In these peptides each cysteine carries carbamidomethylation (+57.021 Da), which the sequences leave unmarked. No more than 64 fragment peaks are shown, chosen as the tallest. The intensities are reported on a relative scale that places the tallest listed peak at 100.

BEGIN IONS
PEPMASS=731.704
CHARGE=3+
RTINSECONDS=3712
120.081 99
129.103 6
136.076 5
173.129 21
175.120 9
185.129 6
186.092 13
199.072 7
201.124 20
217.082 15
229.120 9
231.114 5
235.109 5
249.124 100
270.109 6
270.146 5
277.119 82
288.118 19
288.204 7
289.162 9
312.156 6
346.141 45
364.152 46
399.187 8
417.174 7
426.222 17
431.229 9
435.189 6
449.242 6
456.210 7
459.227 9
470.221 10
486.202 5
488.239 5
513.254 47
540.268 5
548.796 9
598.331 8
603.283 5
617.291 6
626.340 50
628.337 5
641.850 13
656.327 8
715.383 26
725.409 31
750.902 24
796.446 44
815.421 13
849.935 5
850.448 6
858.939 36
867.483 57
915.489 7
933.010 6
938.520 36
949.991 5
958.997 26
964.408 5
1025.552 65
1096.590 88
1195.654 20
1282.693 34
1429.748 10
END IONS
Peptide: FESLSEAFSVASAAAVLSHNR [almost certain, 99%]
Monoisotopic mass: 2192.0862 Da | Cleavages seen: 19 of 20 | Protein match: Dolichyl-diphosphooligosaccharide--protein glycosyltransferase subunit 2 (RPN2, P04844) | Position in protein: 246-266 | Taxon: Homo sapiens | Measured neutral mass: 2192.090 Da | Order not fixed by the main ion series: F1-E2
What each peak is: F immonium = 120.081 | SL-CO internal = 173.129 | y1+ = 175.120 | ES-H2O internal = 199.072 | SL internal = 201.124 | ES internal = 217.082 | FS internal = 235.109 | a2+ = 249.124 | SEA-H2O internal = 270.109 | b2+ = 277.119 | SEA internal = 288.118 | y2+ = 289.162 | b3-H2O+ = 346.141 | b3+ = 364.152 | y3+ = 426.222 | SEAF internal = 435.189 | b4-H2O+ = 459.227 | y4+ = 513.254 | y11++ = 548.796 | y12++ = 598.331 | y5+ = 626.340 | y13++ = 641.850 | y14++ = 715.383 | y6+ = 725.409 | y15++ = 750.902 | y7+ = 796.446 | y16++ = 815.421 | y17-H2O++ = 849.935 | y8-NH3+ = 850.448 | y17++ = 858.939 | y8+ = 867.483 | y18++ = 915.489 | y9+ = 938.520 | y19-H2O++ = 949.991 | y19++ = 958.997 | y10+ = 1025.552 | y11+ = 1096.590 | y12+ = 1195.654 | y13+ = 1282.693 | y14+ = 1429.748

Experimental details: The sample comes from Homo sapiens. MS2 fragmentation method: HCD.